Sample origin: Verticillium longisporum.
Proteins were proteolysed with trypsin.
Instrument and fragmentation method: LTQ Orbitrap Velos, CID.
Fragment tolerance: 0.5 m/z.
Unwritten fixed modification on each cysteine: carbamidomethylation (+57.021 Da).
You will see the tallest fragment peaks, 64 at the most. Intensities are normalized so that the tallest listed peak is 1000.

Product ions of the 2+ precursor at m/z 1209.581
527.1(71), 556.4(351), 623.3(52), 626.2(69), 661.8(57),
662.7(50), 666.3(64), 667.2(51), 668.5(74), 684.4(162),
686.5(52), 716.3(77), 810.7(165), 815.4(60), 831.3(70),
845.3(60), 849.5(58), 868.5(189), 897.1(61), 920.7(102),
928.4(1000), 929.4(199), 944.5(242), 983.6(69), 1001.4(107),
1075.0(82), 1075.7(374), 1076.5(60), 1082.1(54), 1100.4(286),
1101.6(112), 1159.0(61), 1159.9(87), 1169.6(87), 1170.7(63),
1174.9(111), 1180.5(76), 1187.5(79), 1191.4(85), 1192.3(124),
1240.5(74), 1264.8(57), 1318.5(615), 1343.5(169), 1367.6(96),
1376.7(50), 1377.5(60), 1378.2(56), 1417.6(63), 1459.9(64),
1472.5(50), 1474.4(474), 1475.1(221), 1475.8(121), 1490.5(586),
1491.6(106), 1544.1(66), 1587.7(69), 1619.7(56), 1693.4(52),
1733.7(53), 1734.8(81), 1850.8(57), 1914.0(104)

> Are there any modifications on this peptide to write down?
No, nothing to report.

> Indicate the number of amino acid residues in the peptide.
21 residues.

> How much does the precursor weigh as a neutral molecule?
Neutral mass = 2 × (m/z − 1.00728) = 2417.147 Da.

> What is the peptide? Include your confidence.
AVIDAVDFLGVNEFPYYENDK
Probability: 99%
Competing matches: n/a

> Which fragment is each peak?
666.3 b7-H2O; 668.5 y5; 684.4 b7; 928.4 y7; 929.4 y7 M+1; 944.5 b9; 983.6 b10-H2O; 1001.4 b10; 1075.7 y8; 1076.5 y8 M+1; 1100.4 b11; 1187.5 y9-NH3; 1318.5 y10; 1343.5 b13; 1417.6 y11; 1474.4 y12; 1490.5 b14; 1491.6 b14 M+1; 1733.7 b16-NH3; 1734.8 y14; 1914.0 b17

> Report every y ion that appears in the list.
y5, y7, y8, y10, y11, y12 and y14.